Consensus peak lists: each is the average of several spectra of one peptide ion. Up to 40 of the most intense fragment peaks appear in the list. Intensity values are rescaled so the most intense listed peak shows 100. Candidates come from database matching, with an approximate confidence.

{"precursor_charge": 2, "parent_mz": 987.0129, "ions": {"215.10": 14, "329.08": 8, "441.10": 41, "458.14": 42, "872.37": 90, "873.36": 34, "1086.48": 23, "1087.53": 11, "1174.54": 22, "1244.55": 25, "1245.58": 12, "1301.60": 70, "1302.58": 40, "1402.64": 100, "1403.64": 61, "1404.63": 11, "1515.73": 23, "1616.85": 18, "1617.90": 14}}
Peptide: QDITITGASTLPKDEVER
Estimated probability: 0.90
Monoisotopic mass: 1972.0113 Da | Share of listed intensity explained: 93% | Residues whose order the peaks leave open: Q1-I3, A8-S9, T10-L11, P12-R18
Assigned peaks:
- a3, 329.08
- b4-NH3, 441.10
- b4, 458.14
- y7, 872.37
- y7 isotope, 873.36
- y9, 1086.48
- y9 isotope, 1087.53
- y11, 1244.55
- y11 isotope, 1245.58
- y12, 1301.60
- y12 isotope, 1302.58
- y13, 1402.64
- y13 isotope, 1403.64
- y14, 1515.73
- y15, 1616.85
- y15 isotope, 1617.90

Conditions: Species sampled: Zea mays. The fragmentation method was HCD. Fragments were measured at unit resolution, so match them within 0.5 m/z.